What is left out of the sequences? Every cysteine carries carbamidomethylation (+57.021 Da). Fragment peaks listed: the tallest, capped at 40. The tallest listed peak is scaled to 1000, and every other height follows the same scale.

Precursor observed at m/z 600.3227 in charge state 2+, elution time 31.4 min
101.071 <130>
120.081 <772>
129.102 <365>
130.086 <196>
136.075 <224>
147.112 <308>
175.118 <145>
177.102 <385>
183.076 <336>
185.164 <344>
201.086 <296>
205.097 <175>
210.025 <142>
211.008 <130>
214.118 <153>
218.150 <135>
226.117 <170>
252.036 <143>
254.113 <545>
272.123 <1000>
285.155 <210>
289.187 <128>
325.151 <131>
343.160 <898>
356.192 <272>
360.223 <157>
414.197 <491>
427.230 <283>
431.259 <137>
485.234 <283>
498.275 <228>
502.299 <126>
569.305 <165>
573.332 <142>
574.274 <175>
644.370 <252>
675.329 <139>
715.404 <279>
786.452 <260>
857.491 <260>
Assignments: 129.102 is y1-H2O; 130.086 is y1-NH3; 147.112 is y1; 183.076 is b2-H2O; 201.086 is b2; 214.118 is int. AAA; 218.150 is y2; 254.113 is b3-H2O; 272.123 is b3; 285.155 is int. AAAA; 289.187 is y3; 325.151 is b4-H2O; 343.160 is b4; 360.223 is y4; 414.197 is b5; 431.259 is y5; 485.234 is b6; 502.299 is y6; 573.332 is y7; 644.370 is y8; 715.404 is y9; 786.452 is y10
Best candidate: (+42.01)-SAAAAAAAAAAAAAK 99%
Monoisotopic mass: 1198.6306 Da; Error: +0.2 ppm; Share of listed intensity explained: 61%; Cleavages seen: 13 of 14; Neutral mass: 1198.631 Da

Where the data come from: The sample material stems from Homo sapiens. The experiment used HCD for fragmentation.